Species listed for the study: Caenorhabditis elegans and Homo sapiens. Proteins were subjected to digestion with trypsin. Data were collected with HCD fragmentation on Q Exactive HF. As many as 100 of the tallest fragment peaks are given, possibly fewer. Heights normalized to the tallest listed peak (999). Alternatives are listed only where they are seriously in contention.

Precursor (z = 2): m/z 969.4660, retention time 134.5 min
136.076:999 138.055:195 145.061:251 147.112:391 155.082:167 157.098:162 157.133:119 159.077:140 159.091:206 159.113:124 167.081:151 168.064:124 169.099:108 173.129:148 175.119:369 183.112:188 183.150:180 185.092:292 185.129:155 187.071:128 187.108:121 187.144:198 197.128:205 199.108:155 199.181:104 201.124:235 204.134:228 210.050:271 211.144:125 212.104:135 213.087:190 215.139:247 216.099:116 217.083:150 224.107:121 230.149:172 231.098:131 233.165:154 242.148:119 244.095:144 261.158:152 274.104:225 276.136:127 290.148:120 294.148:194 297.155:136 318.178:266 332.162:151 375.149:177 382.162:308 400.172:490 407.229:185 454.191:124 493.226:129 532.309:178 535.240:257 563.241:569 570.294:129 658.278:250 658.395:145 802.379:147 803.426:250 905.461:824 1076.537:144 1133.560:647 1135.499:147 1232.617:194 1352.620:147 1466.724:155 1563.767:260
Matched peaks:
147.112 y1 +K
204.134 y2 +G
318.178 y3 +N
532.309 y5 +TL
803.426 y8 +GDV
1076.537 y10 +C[Carbamidomethyl]I
1133.560 y11 +G
1232.617 y12 +V
1466.724 y14 +SF
1563.767 y15 +P
145.061 b2 +SG
274.104 b3 +E
375.149 b4 +T
1135.499 b11
187.108 y2-NH3
454.191 b5-H2O
332.162 PSF internal
Peptide call: SGETPSFVGC[Carbamidomethyl]IGDVTLNGK
Confidence: high, 99%
Measured neutral mass: 1936.917 Da
Residues whose order the peaks leave open: S1-G2, S6-F7, C10-I11, G12-V14, T15-L16